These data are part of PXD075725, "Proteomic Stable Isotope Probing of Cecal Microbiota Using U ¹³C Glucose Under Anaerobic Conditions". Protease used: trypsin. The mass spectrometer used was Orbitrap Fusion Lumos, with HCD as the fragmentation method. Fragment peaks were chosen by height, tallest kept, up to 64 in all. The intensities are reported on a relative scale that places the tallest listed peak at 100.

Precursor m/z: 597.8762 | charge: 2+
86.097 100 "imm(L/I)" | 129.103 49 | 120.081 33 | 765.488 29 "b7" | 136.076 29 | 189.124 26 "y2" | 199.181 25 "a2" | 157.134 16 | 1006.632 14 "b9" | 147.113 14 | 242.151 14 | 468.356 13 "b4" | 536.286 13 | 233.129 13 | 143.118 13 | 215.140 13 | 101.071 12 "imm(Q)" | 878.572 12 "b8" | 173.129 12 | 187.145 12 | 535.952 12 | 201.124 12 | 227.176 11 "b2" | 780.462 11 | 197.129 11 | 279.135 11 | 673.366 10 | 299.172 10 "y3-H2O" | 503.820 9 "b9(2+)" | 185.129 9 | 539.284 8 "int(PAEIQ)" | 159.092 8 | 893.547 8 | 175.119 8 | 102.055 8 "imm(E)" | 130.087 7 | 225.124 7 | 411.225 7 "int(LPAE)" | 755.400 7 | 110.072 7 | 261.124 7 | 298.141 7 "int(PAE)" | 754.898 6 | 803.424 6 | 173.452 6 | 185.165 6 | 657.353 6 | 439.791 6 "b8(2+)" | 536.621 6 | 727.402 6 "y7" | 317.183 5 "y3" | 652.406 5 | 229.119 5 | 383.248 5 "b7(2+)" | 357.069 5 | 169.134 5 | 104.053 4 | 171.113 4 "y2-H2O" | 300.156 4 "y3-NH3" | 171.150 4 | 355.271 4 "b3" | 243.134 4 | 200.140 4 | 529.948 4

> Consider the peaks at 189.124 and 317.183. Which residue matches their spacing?
The residue mass of glutamine (Q) is 128.059, which matches the gap of 128.059.

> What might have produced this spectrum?
LLKLPAEIQLG
Reliability: 99%

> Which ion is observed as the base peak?
m/z 86.097 is due to imm(L/I), that is, the immonium ion of leucine or isoleucine.